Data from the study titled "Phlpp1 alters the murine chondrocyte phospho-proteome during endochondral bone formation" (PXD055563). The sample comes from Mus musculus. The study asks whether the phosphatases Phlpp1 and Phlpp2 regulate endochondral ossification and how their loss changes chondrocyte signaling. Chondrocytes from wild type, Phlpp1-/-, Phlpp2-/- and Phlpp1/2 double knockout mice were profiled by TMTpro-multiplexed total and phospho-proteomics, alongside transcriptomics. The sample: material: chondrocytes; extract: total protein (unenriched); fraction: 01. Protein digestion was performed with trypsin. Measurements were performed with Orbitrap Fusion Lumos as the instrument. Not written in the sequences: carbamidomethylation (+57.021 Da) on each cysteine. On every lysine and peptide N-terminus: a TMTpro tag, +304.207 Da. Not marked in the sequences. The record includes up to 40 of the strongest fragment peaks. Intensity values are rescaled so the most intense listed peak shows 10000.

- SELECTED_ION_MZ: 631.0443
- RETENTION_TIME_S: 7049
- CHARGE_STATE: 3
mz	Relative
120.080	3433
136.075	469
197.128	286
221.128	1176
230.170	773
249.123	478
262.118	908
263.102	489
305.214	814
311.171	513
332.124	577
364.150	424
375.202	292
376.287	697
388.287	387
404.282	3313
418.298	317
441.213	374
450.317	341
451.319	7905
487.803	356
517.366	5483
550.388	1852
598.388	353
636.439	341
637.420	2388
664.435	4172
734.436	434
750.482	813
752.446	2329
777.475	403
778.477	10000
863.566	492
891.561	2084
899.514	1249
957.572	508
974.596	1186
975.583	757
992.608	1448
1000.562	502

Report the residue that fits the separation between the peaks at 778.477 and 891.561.
Measured gap 113.084 versus residue mass 113.084: a match to leucine or isoleucine (L/I).

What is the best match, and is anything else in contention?
1) VLFNITFDSVK: confident, 99%

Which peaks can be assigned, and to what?
y1 451.319
y2 550.388
y3 637.420
y4 752.446
y5 899.514
y6 1000.562
b1 404.282
b2 517.366
b3 664.435
b4 778.477
b5 891.561
b6 992.608
y4-H2O 734.436
b6-H2O 974.596
b6-NH3 975.583
a1 376.287
a3 636.439
a4 750.482
a5 863.566
internal-TF-CO 221.128
internal-TF 249.123
internal-FN 262.118
internal-FD 263.102
internal-TFD 364.150
internal-LFN 375.202
imm(F) 120.080
cleaved tag 305.214

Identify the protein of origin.
Chaperone Ric-8A (Ric8a, Q3TIR3), residues 226 to 236.

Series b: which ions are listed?
b1, b2, b3, b4, b5 and b6.